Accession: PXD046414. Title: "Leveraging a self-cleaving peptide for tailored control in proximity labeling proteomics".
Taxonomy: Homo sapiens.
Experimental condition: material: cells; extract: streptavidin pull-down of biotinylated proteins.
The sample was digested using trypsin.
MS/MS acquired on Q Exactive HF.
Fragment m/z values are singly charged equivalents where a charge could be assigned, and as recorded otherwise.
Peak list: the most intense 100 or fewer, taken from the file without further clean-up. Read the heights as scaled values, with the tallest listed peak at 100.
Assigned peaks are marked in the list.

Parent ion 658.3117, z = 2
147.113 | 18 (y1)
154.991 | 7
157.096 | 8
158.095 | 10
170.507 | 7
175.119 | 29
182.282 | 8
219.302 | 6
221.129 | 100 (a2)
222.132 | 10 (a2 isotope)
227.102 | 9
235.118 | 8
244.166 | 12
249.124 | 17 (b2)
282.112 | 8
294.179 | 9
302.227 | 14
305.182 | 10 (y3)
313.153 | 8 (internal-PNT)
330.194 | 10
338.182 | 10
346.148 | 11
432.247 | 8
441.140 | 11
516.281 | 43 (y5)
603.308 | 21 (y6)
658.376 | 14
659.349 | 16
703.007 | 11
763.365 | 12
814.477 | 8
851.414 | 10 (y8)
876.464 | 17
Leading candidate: TFDTTFSPNTGK 0.99
Modified residues: none; Monoisotopic mass: 1314.6092 Da; Precursor mass error: -0.3 ppm; Bonds covered: 6 of 11; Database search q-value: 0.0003; Taxon: Homo sapiens; Cleavage: one end was not made by the enzyme